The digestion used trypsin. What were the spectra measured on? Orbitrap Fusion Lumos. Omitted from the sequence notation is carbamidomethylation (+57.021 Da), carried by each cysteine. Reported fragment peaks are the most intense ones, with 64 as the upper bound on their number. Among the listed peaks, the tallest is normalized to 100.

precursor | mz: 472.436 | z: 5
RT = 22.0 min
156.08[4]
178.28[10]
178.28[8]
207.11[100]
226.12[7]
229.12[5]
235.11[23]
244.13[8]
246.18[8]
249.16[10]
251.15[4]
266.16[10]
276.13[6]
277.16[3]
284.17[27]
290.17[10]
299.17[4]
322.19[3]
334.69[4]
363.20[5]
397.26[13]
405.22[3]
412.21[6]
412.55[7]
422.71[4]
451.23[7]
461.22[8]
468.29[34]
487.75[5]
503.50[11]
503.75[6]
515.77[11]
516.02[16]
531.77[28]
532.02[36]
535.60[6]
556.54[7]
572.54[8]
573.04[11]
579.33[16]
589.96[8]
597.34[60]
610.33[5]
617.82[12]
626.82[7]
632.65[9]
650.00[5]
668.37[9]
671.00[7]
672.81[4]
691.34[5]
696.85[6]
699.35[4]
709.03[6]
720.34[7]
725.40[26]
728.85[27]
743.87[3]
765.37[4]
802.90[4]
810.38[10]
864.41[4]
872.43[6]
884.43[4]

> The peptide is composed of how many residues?
Its length is 21 residues.

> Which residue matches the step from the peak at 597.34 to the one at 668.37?
A gap of 71.03 fits alanine (A), residue mass 71.04.

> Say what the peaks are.
284.17 y2 +HK, 397.26 y3 +I, 468.29 y4 +A, 597.34 y5 +E, 299.17 y5++, 668.37 y6 +A, 334.69 y6++, 725.40 y7 +G, 363.20 y7++, 872.43 y8 +M[+15.9949], 802.90 y15++, 535.60 y15+++, 884.43 y16++ +Y, 589.96 y16+++, 632.65 y17+++ +K, 671.00 y18+++ +D, 235.11 b2 +AY, 743.87 b13++, 266.16 y2-H2O, 579.33 y5-H2O, 290.17 y5-H2O++, 207.11 a2, 229.12 LD internal, 244.13 DK internal, 249.16 YL-CO internal, 251.15 IH internal, 276.13 FQ internal, 277.16 YL internal, 322.19 AIH internal, 451.23 EAIH internal

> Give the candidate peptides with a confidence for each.
AYLDKYGNKFQASM[+15.9949]GAEAIHK (secure, 99%)

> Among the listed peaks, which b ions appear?
b2 and b13.